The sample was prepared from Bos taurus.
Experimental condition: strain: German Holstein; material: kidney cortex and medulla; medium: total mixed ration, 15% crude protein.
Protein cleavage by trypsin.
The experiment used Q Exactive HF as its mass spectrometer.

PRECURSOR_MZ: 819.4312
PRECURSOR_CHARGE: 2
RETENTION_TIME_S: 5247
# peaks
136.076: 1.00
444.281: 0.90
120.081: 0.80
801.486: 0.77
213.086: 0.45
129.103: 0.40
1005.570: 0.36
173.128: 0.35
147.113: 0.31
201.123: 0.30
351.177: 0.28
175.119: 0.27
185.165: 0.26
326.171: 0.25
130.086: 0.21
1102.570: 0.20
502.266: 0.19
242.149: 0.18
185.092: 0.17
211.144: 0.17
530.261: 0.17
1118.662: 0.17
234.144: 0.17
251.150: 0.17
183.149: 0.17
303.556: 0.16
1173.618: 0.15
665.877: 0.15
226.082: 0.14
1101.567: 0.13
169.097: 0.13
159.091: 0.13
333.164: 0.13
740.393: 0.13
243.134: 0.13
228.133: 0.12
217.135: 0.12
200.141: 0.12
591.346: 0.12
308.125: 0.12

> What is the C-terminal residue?
It is lysine (K).

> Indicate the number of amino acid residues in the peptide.
15 residues in total.

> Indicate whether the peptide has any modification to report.
The answer is no.

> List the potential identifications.
- SGYPDLGFPLFPLSK [99%]

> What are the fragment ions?
  136.076 imm. Y
  444.281 y4+
  120.081 imm. F
  801.486 y7+
  213.086 int(PD)
  129.103 y1-H2O+
  1005.570 y9+
  173.128 int(LS-CO)
  147.113 y1+
  201.123 int(LS)
  326.171 int(PDL)
  130.086 y1-NH3+
  185.092 int(PD-CO)
  211.144 int(PL)
  530.261 int(PDLGF)
  1118.662 y10+
  234.144 y2+
  183.149 int(PL-CO)
  665.877 y12++
  591.346 y5+
  308.125 b3+

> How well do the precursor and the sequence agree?
Theoretical m/z = 819.4323, thus error = -1.4 ppm.

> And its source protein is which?
(E3-independent) E2 ubiquitin-conjugating enzyme (UBE2O, F1N3I3), residues 1244 to 1258.

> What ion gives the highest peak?
At m/z 136.076 the ion is imm. Y, which denotes the immonium ion of tyrosine.